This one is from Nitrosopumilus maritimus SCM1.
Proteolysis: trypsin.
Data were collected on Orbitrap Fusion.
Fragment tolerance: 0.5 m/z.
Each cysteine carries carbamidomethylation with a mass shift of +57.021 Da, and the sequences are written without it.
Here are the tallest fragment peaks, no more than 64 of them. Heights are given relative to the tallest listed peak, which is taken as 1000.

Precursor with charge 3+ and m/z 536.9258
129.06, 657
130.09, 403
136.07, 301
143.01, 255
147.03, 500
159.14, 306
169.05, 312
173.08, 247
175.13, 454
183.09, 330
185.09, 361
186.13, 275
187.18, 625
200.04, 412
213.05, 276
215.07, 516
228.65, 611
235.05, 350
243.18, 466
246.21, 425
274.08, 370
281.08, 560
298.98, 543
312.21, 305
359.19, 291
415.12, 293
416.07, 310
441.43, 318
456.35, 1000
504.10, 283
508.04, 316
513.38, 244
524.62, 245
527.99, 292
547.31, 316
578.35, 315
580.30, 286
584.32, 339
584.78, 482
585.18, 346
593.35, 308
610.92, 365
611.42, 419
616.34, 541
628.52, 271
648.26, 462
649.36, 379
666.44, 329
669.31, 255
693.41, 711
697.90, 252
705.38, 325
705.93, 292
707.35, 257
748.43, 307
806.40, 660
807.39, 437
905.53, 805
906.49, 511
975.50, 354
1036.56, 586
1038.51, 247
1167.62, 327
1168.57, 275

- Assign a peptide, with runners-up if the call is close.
  AQEIMMVIDHYMK
Estimated confidence: near certain

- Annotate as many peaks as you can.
  147.03,y1
441.43,y3
578.35,y4
693.41,y5
806.40,y6
905.53,y7
1036.56,y8
1167.62,y9
584.32,y9++
705.38,y11++
513.38,y12+++
200.04,b2
585.18,b10++
666.44,b11++
129.06,y1-H2O
136.07,imm(Y)
807.39,y6 13C
906.49,y7 13C

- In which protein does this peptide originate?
  Transcription termination factor FttA (fttA, A9A2U6), residues 430 to 442.

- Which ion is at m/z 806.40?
  Assignment for m/z 806.40: y6, i.e. the last 6 residues (IDHYMK), charge 1+.